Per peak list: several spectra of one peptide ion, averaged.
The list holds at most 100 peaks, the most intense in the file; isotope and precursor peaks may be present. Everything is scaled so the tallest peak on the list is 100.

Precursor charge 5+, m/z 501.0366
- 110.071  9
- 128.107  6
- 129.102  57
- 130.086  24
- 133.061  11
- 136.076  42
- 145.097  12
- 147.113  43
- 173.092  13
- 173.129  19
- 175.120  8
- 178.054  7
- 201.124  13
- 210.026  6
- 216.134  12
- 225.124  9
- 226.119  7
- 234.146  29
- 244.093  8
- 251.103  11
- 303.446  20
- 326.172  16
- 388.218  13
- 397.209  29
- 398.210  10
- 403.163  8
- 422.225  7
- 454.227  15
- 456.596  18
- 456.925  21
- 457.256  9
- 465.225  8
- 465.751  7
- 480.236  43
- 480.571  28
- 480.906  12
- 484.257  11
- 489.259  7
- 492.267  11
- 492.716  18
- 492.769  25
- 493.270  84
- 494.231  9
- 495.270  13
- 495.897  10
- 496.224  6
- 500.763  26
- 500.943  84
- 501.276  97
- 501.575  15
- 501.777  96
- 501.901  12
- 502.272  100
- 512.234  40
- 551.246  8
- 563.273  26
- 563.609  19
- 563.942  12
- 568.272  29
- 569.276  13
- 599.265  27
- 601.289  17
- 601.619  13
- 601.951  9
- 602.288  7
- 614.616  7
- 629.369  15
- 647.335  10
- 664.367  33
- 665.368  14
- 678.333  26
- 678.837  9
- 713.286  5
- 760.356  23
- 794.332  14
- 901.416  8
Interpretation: VTNKKGNTSLYDHN[+0.9840]NNTSDYSK (confidence 30%); else VTNKKGNTSLYDHNN[+0.9840]NTSDYSK (confidence 25%); else VTNKKGNTSLYDHNNN[+0.9840]TSDYSK (confidence 15%); else VTN[+0.9840]KKGNTSLYDHNNNTSDYSK (confidence 10%)
The doubt is over which residue is modified.
Interpreted peaks (top candidate):
y1 +K 147.113
y2 +S 234.146
y3 +Y 397.209
y4 +D 512.234
y5 +S 599.265
b2 +VT 201.124
b9^2 465.751
b15^3 563.273
b16^2 +N 901.416
b16^3 601.289
y1-18 129.102
y1-17 130.086
y2-18 216.134
y4-18 494.231
a2 173.129
immonium H 110.071
immonium Y 136.076
y3+i 398.210
b15^3+i 563.609
b15^3+2i 563.942
b16^3+i 601.619
b16^3+2i 601.951
b16^3+3i 602.288

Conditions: The biological material was derived from Escherichia coli. How were the ions fragmented? By HCD.